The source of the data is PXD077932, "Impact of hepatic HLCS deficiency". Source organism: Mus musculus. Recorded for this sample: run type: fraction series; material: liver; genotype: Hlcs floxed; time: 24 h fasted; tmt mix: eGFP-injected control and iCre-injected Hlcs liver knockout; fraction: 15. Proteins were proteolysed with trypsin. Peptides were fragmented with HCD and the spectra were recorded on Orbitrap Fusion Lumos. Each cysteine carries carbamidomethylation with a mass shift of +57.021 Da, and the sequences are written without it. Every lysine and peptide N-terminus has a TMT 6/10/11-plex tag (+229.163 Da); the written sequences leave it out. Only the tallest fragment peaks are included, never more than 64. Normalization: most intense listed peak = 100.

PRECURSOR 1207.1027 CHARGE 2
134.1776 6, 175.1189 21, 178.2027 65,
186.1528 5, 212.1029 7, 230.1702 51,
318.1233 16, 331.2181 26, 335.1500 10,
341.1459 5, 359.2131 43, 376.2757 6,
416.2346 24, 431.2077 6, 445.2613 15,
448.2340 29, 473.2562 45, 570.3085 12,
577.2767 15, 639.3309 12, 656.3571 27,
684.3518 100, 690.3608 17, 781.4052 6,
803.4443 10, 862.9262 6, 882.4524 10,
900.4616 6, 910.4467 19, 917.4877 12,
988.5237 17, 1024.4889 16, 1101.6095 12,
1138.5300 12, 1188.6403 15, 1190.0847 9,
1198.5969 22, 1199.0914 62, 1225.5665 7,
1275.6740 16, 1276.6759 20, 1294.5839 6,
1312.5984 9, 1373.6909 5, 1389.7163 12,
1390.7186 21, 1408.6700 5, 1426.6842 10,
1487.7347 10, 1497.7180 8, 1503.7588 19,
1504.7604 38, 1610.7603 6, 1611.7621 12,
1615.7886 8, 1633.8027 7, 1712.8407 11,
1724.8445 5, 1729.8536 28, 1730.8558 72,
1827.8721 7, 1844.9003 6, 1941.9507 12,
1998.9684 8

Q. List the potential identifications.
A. EGGPNPENNSSLANILELCR
Estimated confidence: 0.99

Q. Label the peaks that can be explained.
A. 175.1189 = y1 | 335.1500 = y2 | 448.2340 = y3 | 577.2767 = y4 | 690.3608 = y5 | 803.4443 = y6 | 917.4877 = y7 | 988.5237 = y8 | 1101.6095 = y9 | 1188.6403 = y10 | 1275.6740 = y11 | 1389.7163 = y12 | 1503.7588 = y13 | 1729.8536 = y15 | 359.2131 = b1 | 416.2346 = b2 | 473.2562 = b3 | 570.3085 = b4 | 684.3518 = b5 | 781.4052 = b6 | 910.4467 = b7 | 1024.4889 = b8 | 1138.5300 = b9 | 1225.5665 = b10 | 1312.5984 = b11 | 1610.7603 = b14 | 318.1233 = y2-NH3 | 431.2077 = y3-NH3 | 900.4616 = y7-NH3 | 1615.7886 = y14-NH3 | 1712.8407 = y15-NH3 | 1294.5839 = b11-H2O | 331.2181 = a1 | 445.2613 = a3 | 656.3571 = a5 | 882.4524 = a7 | 1198.5969 = parent-NH3^2 | 212.1029 = int PN | 341.1459 = int NPE | 230.1702 = cleaved tag | 1276.6759 = y11 isotope

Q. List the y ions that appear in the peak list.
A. y1, y2, y3, y4, y5, y6, y7, y8, y9, y10, y11, y12, y13 and y15.